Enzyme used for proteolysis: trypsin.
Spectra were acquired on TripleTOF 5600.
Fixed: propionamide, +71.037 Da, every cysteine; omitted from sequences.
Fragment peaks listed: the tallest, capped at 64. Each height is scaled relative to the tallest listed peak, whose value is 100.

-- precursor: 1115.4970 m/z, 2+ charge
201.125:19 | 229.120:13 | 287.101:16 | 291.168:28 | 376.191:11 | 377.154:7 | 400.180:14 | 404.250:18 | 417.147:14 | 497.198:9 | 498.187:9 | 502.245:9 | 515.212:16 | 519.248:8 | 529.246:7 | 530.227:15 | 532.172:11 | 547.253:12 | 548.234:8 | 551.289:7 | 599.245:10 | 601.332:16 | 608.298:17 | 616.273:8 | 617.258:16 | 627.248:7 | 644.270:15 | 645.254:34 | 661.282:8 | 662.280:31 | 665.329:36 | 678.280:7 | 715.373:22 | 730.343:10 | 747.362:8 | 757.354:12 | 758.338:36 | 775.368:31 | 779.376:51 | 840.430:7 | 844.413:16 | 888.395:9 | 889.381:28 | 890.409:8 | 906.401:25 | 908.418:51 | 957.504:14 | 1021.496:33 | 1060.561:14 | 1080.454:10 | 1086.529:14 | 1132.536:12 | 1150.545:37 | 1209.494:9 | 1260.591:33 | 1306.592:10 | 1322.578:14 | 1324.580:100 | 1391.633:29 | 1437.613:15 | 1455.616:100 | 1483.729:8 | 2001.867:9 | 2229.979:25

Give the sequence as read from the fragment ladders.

Charge 2+ and m/z 1115.4970 put the neutral mass of the precursor at 2228.979 Da.

y ions in order from the C-terminus, measured from water plus a proton (19.018):
y ion 291.168: +272.150 = a stretch of undetermined residues
y ion 404.250: +113.082 = L/I
y ion 551.289: +147.039 = M(+15.99)
y ion 608.298: +57.009 = G
y ion 665.329: +57.031 = G
y ion 779.376: +114.047 = N
y ion 908.418: +129.042 = E
y ion 1021.496: +113.078 = L/I
y ion 1150.545: +129.049 = E
y ion 1324.580: +174.035 = C(+71.04)
y ion 1455.616: +131.036 = M
y ion 2001.867: +546.251 = a stretch of undetermined residues
Step from the last y ion to MH+: 228.12 = a gap that fits D + L/I, or E + V (order open)

Take a proton (1.007) as the start and read the b series from the N-terminus:
b2 229.120: +228.113 = a gap that fits D + L/I, or E + V, or M + P (order open)
b4 400.180: +171.060 = a gap that fits G + N (order open)
b5 515.212: +115.032 = D
b6 662.280: +147.068 = F
b7 775.368: +113.088 = L/I
b8 906.401: +131.033 = M
b9 1080.454: +174.053 = C(+71.04)
b10 1209.494: +129.040 = E
b11 1322.578: +113.084 = L/I

The steps fix (228.113 Da)(171.060 Da)DFLMCELENGGM[Oxidation]L(272.150 Da), where a mass stands for residues that they leave open. L stands for leucine or isoleucine, which have the same mass.

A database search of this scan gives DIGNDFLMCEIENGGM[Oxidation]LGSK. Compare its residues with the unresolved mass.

Gap 228.113 -> DI (228.111)
Gap 171.060 -> GN (171.064)
Gap 272.150 -> GSK (272.148)
Calculated mass 2228.975 Da; observed 2228.979 Da.

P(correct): 99%
Fragment matches: [(1455.616, "y13"), (1324.580, "y12"), (779.376, "y8"), (908.418, "y9"), (1150.545, "y11"), (665.329, "y7"), (758.338, "b7-NH3"), (645.254, "b6-NH3"), (1021.496, "y10"), (1260.591, "y12-CH4SO"), (775.368, "b7"), (662.280, "b6"), (1391.633, "y13-CH4SO"), (291.168, "y3"), (889.381, "b8-NH3"), (906.401, "b8"), (2229.979, "p"), (715.373, "y8-CH4SO"), (201.125, "a2"), (404.250, "y4"), (608.298, "y6"), (844.413, "y9-CH4SO"), (287.101, "GND internal"), (601.332, "y7-CH4SO"), (515.212, "b5"), (644.270, "b6-H2O"), (1437.613, "y13-H2O"), (1322.578, "b11"), (957.504, "y10-CH4SO"), (400.180, "b4"), (229.120, "b2"), (1132.536, "y11-H2O"), (757.354, "b7-H2O"), (1080.454, "b9"), (1306.592, "y12-H2O"), (498.187, "b5-NH3"), (1209.494, "b10"), (888.395, "b8-H2O"), (497.198, "b5-H2O"), (2001.867, "y18"), (502.245, "y10-H2O^2"), (890.409, "y9-H2O"), (551.289, "y5")]